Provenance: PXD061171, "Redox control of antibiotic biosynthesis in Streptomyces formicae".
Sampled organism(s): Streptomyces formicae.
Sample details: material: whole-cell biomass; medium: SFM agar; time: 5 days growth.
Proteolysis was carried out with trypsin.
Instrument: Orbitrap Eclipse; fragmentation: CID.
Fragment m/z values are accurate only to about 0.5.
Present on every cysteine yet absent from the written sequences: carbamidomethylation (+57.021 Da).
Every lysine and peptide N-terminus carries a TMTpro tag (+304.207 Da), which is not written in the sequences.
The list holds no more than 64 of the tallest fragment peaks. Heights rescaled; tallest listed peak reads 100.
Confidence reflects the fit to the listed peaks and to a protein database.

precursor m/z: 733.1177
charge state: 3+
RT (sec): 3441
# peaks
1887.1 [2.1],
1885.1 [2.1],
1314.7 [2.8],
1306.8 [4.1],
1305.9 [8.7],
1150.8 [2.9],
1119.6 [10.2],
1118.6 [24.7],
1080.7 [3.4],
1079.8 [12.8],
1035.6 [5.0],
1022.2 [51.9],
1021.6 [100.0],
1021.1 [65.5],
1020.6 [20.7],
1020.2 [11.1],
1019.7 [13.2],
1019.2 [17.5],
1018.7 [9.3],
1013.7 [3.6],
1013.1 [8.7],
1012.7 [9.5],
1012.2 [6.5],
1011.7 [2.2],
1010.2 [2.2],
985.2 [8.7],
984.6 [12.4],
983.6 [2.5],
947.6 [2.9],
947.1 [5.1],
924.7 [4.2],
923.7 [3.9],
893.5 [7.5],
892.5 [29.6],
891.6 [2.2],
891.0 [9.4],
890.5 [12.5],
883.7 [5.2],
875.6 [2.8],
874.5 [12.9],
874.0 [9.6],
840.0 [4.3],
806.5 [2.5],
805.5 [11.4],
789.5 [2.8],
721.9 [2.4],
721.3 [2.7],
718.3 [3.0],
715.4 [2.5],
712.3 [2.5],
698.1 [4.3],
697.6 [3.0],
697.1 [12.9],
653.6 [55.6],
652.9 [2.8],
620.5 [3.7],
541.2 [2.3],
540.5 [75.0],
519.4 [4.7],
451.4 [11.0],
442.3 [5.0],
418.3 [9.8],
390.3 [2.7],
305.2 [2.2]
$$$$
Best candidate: LTTNASPEPVKK 99%
Formula: C80[13C]21H172N18[15N]6O28 | Calculated monoisotopic mass: 2196.3300 Da | Matched intensity: 44% | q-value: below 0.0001 | Protein's organism: Streptomyces formicae | Observed mass: 2196.331 Da | Order taken from the database: N4-A5, P7-E8, P9-V10
Explained peaks: 390.3 a1, 418.3 b1, 442.3 y2++, 451.4 y1, 519.4 b2, 540.5 y4++, 620.5 b3, 653.6 y6++, 697.1 y7++, 789.5 y9++, 805.5 b5, 806.5 b5 M+1, 840.0 y10++, 874.0 b11++, 883.7 y2, 890.5 y11++, 892.5 b6, 893.5 b6 M+1, 1079.8 y4, 1080.7 y4 M+1, 1118.6 b8, 1119.6 b8 M+1, 1305.9 y6, 1306.8 y6 M+1, 1314.7 b10